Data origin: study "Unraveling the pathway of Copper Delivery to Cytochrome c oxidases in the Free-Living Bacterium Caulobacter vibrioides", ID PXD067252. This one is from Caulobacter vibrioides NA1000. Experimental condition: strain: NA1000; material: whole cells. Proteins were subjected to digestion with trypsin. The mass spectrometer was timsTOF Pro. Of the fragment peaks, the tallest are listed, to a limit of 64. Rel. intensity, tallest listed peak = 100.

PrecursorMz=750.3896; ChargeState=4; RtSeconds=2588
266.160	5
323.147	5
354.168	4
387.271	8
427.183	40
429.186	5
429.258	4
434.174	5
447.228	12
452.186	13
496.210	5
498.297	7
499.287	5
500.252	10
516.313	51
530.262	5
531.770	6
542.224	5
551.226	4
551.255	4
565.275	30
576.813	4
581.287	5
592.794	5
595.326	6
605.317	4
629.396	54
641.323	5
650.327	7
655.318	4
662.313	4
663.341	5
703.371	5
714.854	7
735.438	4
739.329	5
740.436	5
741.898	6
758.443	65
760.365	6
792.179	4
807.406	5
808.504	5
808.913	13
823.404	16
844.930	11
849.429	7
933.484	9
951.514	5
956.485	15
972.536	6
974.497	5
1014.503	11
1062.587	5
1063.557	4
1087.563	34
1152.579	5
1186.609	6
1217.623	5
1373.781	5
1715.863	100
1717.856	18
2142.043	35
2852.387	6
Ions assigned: 387.271 [y3], 516.313 [y4], 629.396 [y5], 758.443 [y6], 429.258 [y7^2], 972.536 [y8], 1087.563 [y9], 1186.609 [y10], 933.484 [y17^2], 1217.623 [y23^2], 323.147 [b3], 452.186 [b4], 565.275 [b5], 662.313 [b6], 1715.863 [b17], 956.485 [b19^2], 2142.043 [b21], 498.297 [y4-18], 499.287 [y4-17], 740.436 [y6-18], 434.174 [b4-18], 530.262 [b10-17^2], 655.318 [b13-18^2], 849.429 [b17-18^2], 427.183 [PVDD internal]
Rank 1: HGQEIPLATEGGHVAFAPVDDVEIEVLR
Confidence: firm
Modified residues: none
Mass error: +3.2 ppm
Protein match: Glucokinase (glk, B8GXA8)
Measured neutral mass: 2997.529 Da